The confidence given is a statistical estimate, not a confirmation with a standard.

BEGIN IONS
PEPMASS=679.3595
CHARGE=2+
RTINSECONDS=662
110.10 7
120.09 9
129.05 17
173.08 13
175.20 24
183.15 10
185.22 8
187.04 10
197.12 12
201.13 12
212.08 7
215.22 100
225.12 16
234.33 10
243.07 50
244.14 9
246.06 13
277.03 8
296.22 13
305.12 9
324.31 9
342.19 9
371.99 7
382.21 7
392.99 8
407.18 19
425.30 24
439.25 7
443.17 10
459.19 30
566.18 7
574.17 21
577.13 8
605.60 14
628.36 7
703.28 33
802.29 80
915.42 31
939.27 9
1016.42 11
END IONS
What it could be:
* EIVTLVEDFHR - 99%
PTMs: none
Calculated monoisotopic mass: 1356.7038 Da
Share of listed intensity explained: 64%
Backbone bonds with an ion: 8 of 10
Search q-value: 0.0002
Residues the ladder does not order: E1-I2, F9-H10
Marked peaks:
* 110.10 = imm(H)
* 120.09 = imm(F)
* 175.20 = y(1)
* 215.22 = a(2)
* 225.12 = b(2)-H2O
* 243.07 = b(2)
* 342.19 = b(3)
* 425.30 = b(4)-H2O
* 443.17 = b(4)
* 459.19 = y(3)
* 574.17 = y(4)
* 703.28 = y(5)
* 802.29 = y(6)
* 915.42 = y(7)
* 1016.42 = y(8)

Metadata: Cleaved with trypsin. Spectrometer: Orbitrap Fusion Lumos. The fragment scans are low resolution (about ±0.5 m/z).